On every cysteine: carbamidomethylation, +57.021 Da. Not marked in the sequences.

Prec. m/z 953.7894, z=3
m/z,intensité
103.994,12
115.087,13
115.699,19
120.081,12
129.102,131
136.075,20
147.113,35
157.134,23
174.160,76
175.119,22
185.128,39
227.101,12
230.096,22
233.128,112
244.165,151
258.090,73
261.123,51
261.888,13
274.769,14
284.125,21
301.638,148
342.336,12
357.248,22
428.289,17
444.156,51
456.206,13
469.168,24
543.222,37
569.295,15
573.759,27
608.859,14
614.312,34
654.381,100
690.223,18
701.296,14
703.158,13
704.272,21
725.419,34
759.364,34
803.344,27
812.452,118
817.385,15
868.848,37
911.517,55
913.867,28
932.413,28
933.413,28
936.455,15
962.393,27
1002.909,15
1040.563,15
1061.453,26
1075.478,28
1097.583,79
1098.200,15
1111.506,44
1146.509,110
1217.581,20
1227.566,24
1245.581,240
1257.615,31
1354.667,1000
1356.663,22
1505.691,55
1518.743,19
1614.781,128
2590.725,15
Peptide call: LAEN[+0.9840]GKTCEAAVPYPCGEVSAPEALPK (prob. 95%)
PTMs: deamidation on N4
Elemental formula: C123H195N31O43S2
Calculated monoisotopic mass: 2858.3466 Da
Mass error: -0.1 ppm
Share of listed intensity explained: 78%
Bond coverage: 18 of 26
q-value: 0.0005
Residues whose order the peaks leave open: L1-A2, E3-K6, T7-A10, P22-E23
Peaks accounted for: y1-H2O 129.102; immonium Y 136.075; y1 147.113; a2 157.134; b2 185.128; int. PE 227.101; int. PC-CO 230.096; int. PY-CO 233.128; y2 244.165; int. PC 258.090; int. PY 261.123; y3 357.248; y4 428.289; int. PCGE 444.156; int. PCGEV 543.222; b11++ 573.759; b6 614.312; y6 654.381; int. PYPCGE 704.272; y7 725.419; y14++ 759.364; y8 812.452; y9 911.517; y10 1040.563; b10 1075.478; y11 1097.583; b11 1146.509; a12 1217.581; b12-H2O 1227.566; b12 1245.581; y12 1257.615; y13 1354.667; b14 1505.691; y15 1614.781

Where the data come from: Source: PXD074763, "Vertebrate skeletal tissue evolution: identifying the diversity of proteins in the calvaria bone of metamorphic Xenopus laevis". Sample from Xenopus laevis. The sample: material: calvaria bone (frontoparietal); time: stage NF60 (metamorphic tadpole). The digestion used trypsin. Instrument for these spectra: Q Exactive HF-X. Processing: isotope clusters collapsed and converted to charge 1; other peaks left as measured.